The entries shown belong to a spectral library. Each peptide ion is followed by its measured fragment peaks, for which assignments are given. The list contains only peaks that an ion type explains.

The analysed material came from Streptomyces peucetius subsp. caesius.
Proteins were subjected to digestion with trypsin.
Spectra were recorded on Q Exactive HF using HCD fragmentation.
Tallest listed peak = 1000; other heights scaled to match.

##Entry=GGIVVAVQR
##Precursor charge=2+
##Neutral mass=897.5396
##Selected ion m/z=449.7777
86.097 (1000) [imm(L/I)]
72.081 (976) [imm(V)]
572.353 (402) [y5]
175.119 (354) [y1]
473.284 (348) [y4]
228.134 (292) [b3]
671.420 (175) [y6]
171.150 (143) [int VV-CO]
199.144 (89) [int VV]
200.140 (79) [a3]
327.205 (70) [b4]
402.251 (68) [y3]
286.152 (61) [y2-NH3]
185.165 (59) [int IV-CO]
299.207 (58) [a4]
101.071 (56) [imm(Q)]
213.160 (56) [int IV]
158.092 (48) [y1-NH3]
303.178 (47) [y2]
84.045 (45) [imm(Q-NH3)]
171.113 (43) [int GI]
143.118 (43) [int GI-CO]
Reliability: secure, 99%

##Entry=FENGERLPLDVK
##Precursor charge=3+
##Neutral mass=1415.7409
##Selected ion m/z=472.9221
120.081 (1000) [imm(F)]
246.181 (286) [y2]
147.113 (265) [y1]
249.123 (221) [a2]
129.102 (180) [y1-H2O]
130.086 (170) [y1-NH3]
570.817 (73) [y10^2]
326.173 (60) [int PLD]
228.172 (48) [y2-H2O]
102.056 (44) [imm(E)]
635.345 (40) [y11^2]
277.120 (39) [b2]
626.340 (22) [y11-H2O^2]
361.209 (21) [y3]
211.146 (21) [int LP]
343.171 (18) [int GER]
Reliability: secure, 99%

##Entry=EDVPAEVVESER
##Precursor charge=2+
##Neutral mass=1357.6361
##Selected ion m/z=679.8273
1015.505 (1000) [y9]
245.078 (690) [b2]
298.142 (552) [int PAE]
619.306 (377) [y5]
169.097 (347) [int PA]
175.119 (345) [y1]
718.372 (336) [y6]
508.257 (335) [y9^2]
918.456 (333) [y8]
847.412 (332) [y7]
227.067 (302) [b2-H2O]
141.103 (288) [int PA-CO]
397.209 (169) [int VPAE]
391.194 (157) [y3]
217.083 (142) [a2]
520.235 (135) [y4]
102.056 (80) [a1]
112.088 (57) [imm(R-NH3)]
Reliability: secure, 99%

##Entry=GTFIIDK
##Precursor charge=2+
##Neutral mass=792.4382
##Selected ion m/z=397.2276
120.081 (1000) [imm(F)]
86.097 (454) [imm(L/I)]
262.140 (433) [y2]
375.224 (422) [y3]
131.082 (388) [a2]
233.165 (337) [int FI-CO]
147.113 (299) [y1]
74.061 (197) [imm(T)]
488.310 (174) [y4]
159.077 (170) [b2]
261.160 (170) [int FI]
129.102 (167) [y1-H2O]
84.081 (154) [imm(K-NH3)]
130.086 (153) [y1-NH3]
288.134 (117) [b3-H2O]
221.128 (95) [int TF-CO]
635.376 (77) [y5]
199.181 (63) [int II-CO]
141.066 (60) [b2-H2O]
244.129 (52) [y2-H2O]
388.222 (43) [p-H2O^2]
342.203 (31) [int IID]
357.215 (23) [y3-H2O]
249.124 (22) [int TF]
401.221 (20) [b4-H2O]
227.176 (20) [int II]
245.113 (19) [y2-NH3]
Reliability: secure, 99%

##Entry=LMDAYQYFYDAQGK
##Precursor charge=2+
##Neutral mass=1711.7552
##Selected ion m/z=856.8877
360.159 (1000) [b3]
217.137 (966) [a2]
136.076 (798) [imm(Y)]
828.391 (782) [y7]
991.453 (776) [y8]
403.235 (585) [y4]
350.134 (544) [int DAY]
518.259 (535) [y5]
681.321 (500) [y6]
292.129 (494) [int YQ]
204.135 (483) [y2]
318.111 (423) [int MDA]
1102.483 (400) [y9-NH3]
245.132 (378) [b2]
315.166 (339) [y3-NH3]
1282.572 (302) [y10]
332.194 (270) [y3]
1119.516 (265) [y9]
478.196 (264) [int DAYQ]
247.074 (248) [int MD]
1468.638 (227) [y12]
431.195 (209) [b4]
363.168 (207) [int AYQ]
283.145 (205) [int YF-CO]
129.102 (191) [y1-H2O]
314.181 (190) [y3-H2O]
426.165 (181) [int FYD]
311.139 (163) [int YF]
207.112 (161) [int AY-CO]
235.107 (159) [int AY]
120.081 (156) [imm(F)]
566.267 (146) [a5]
187.072 (137) [int DA]
497.203 (108) [int FYDA]
439.196 (105) [int QYF]
1354.621 (105) [y11 iso1]
130.086 (102) [y1-NH3]
1353.613 (101) [y11]
159.076 (93) [int DA-CO]
186.123 (91) [y2-H2O]
594.265 (87) [b5]
200.103 (83) [int AQ]
147.113 (81) [y1]
Reliability: secure, 99%